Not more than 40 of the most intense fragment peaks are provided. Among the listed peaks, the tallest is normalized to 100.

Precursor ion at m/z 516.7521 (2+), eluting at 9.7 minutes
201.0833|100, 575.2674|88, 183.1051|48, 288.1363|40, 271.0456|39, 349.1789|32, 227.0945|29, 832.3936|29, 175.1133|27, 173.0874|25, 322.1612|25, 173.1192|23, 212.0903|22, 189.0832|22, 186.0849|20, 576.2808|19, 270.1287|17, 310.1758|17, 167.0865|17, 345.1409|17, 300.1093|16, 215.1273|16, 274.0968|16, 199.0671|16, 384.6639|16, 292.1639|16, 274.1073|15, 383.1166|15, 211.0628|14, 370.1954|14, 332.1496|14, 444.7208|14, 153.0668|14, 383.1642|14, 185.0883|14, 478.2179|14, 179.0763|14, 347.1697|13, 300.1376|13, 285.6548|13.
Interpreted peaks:
173.0874,a2+
175.1133,y1+
201.0833,b2+
227.0945,internal PE
274.0968,internal EGS
288.1363,y5++
332.1496,y3-NH3+
345.1409,b4+
349.1789,y3+
478.2179,y4+
575.2674,y5+
576.2808,y5+ isotope
832.3936,y8+
Candidates, best first:
  AEGSLPESSR, probability 99%
Elemental formula: C41H69N13O18 | Calculated mass: 1031.4884 Da | Backbone bonds with an ion: 6 of 9 | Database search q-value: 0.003

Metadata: Sample details: treatment: dexamethasone. Digestion was done with trypsin. Precursor fragmentation: CID.